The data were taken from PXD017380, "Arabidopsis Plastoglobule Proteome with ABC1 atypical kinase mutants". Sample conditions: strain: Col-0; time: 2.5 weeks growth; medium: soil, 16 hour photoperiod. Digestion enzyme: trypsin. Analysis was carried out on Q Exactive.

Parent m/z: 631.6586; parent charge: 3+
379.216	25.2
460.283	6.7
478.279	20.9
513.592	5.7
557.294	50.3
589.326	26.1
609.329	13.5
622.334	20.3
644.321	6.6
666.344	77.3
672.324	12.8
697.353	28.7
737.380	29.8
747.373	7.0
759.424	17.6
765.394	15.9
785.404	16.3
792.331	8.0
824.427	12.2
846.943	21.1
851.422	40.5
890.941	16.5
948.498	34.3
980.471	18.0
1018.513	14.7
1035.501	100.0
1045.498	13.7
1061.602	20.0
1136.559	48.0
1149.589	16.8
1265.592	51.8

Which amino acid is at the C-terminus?
Arginine, symbol R.

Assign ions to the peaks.
379.216 -> y3; 478.279 -> y4; 609.329 -> y5; 666.344 -> y6; 697.353 -> y13^2+; 737.380 -> y7; 846.943 -> y16^2+; 851.422 -> y8; 980.471 -> y9; 1136.559 -> y11; 1265.592 -> y12

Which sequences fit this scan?
LSEAVKEGVENAGMVGFR
Est. probability: 99%

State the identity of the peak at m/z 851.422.
Peak m/z 851.422 -> y8: the last 8 residues (NAGMVGFR), charge 1+.

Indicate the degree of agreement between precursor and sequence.
The calculated m/z comes out at 631.6560, for an error of +4.1 ppm.